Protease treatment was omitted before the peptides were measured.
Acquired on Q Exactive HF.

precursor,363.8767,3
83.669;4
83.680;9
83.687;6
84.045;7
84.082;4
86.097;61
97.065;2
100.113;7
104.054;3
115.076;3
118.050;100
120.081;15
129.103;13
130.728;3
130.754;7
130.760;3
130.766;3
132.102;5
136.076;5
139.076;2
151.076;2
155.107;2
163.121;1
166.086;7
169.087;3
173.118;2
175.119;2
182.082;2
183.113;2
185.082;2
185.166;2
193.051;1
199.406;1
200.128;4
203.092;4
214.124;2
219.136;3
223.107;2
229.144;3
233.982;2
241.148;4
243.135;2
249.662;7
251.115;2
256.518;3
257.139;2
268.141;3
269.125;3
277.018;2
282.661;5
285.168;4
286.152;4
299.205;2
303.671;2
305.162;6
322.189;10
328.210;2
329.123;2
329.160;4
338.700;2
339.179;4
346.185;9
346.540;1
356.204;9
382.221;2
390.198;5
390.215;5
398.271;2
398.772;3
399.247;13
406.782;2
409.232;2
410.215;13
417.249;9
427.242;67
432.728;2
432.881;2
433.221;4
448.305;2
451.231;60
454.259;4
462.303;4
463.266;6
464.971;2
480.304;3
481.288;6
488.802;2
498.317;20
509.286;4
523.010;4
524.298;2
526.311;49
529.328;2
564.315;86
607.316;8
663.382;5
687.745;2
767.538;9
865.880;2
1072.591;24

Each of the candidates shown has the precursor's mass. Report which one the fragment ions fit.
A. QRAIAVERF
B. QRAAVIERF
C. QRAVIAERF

B, i.e. QRAAVIERF. Match counts for b and y ions: 6 for A, 12 for B and 6 for C.

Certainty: 99%
Matched peaks: 84.045 immonium E-H2O, 86.097 immonium L/I, 120.081 immonium F, 166.086 y1, 214.124 b4++, 243.135 internal IE, 268.141 b2-NH3, 282.661 y4++, 285.168 b2, 286.152 internal ER, 305.162 y2-NH3, 322.189 y2, 328.210 a3, 339.179 b3-NH3, 356.204 b3, 399.247 a4, 409.232 b4-H2O, 410.215 b4-NH3, 427.242 b4, 433.221 y3-H2O, 451.231 y3, 454.259 b8-NH3++, 481.288 y8++, 498.317 a5, 509.286 b5-NH3, 526.311 b5, 564.315 y4, 663.382 y5